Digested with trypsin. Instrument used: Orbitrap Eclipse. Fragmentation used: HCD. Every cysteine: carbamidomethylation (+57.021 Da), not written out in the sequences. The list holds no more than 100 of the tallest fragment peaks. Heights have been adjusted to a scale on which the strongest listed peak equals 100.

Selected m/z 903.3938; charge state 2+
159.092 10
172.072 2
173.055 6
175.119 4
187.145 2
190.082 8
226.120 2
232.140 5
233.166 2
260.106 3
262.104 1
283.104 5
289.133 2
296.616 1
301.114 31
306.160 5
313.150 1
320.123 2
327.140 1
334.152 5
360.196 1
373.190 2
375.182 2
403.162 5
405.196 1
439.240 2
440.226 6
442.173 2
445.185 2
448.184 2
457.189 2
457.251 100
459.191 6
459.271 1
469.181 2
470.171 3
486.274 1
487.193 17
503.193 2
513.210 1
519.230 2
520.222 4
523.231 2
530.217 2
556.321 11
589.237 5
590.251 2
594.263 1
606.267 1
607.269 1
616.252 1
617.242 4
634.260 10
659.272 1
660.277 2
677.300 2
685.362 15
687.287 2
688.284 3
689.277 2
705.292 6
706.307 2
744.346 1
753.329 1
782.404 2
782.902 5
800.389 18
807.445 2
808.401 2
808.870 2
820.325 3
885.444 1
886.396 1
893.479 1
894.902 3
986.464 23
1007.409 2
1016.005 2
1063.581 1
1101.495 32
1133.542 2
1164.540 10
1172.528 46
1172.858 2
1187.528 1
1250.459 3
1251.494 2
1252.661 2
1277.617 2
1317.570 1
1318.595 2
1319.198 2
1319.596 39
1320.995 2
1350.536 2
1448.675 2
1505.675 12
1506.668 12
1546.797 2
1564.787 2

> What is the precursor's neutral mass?
Result 1804.773 Da; calc: (m/z − 1.00728) × 2.

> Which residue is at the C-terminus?
Residue: arginine (R).

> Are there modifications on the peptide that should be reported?
No, none.

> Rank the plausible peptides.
{"DGQWFADWDEVPQGR": "confident"}

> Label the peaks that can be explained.
457.251 → y4
1172.528 → y10
1319.596 → y11
1101.495 → y9
301.114 → b3
986.464 → y8
800.389 → y7
487.193 → b4
685.362 → y6
1506.668 → y12 13C
1505.675 → y12
556.321 → y5
159.092 → Imm-W
634.260 → b5
173.055 → b2
705.292 → b6
440.226 → y4-NH3
283.104 → b3-H2O
306.160 → int WF-CO
232.140 → y2
334.152 → int WF
617.242 → b5-NH3
175.119 → y1
1250.459 → b10
820.325 → b7
470.171 → b4-NH3
469.181 → b4-H2O
687.287 → b6-H2O
677.300 → a6
226.120 → int PQ
439.240 → y4-H2O
606.267 → a5
616.252 → b5-H2O
360.196 → y3
744.346 → y12-H2O++

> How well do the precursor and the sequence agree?
Error in ppm: -4.1 (calculated m/z 903.3975).